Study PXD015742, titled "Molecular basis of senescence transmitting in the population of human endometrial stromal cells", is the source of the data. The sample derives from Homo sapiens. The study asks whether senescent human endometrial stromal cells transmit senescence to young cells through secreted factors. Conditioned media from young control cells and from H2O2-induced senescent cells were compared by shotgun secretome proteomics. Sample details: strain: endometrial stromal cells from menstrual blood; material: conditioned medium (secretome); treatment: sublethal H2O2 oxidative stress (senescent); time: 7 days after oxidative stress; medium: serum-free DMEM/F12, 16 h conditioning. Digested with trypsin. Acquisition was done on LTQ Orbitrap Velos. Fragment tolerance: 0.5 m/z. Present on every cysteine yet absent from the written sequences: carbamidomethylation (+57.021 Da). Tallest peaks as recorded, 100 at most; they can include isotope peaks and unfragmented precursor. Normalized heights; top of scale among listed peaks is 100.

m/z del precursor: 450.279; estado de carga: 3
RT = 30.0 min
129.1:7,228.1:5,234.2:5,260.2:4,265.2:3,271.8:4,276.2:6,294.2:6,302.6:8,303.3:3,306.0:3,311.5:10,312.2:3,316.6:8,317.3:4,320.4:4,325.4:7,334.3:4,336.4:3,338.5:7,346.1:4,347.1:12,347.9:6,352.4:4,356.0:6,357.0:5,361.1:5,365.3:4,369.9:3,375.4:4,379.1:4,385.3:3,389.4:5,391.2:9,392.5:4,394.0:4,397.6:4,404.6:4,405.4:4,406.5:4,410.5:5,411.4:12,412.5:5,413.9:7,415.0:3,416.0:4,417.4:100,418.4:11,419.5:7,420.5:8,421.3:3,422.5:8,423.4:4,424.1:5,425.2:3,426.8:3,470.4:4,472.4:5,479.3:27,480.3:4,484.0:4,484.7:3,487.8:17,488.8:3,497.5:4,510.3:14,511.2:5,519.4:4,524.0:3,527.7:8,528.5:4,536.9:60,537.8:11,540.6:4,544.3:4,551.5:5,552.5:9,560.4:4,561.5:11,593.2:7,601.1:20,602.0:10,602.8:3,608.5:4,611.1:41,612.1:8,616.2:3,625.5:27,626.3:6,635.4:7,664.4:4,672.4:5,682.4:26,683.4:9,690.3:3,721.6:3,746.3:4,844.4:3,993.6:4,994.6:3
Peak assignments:
234.2 → y2 +SK
347.1 → y3 +L
510.3 → y4 +Y
682.4 → y6 +AT
993.6 → y9 +PTL
561.5 → y10 2+ +K
228.1 → b2 +KV
420.5 → b8 2+
552.5 → y10-H2O 2+
411.4 → b8-H2O 2+
611.1 → y5 or y11 2+
511.2 → y4 iso1
683.4 → y6 iso1
994.6 → y9 iso1
Top hit: KVKPTLATYLSK (very strong)
Formula: C63H109N15O17; Monoisotopic mass: 1347.8126 Da; Cleavages seen: 6 of 11; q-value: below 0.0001; Species: Homo sapiens; Measured neutral mass: 1347.815 Da; Order taken from the database: K1-V2, P4-L6, A7-T8, S11-K12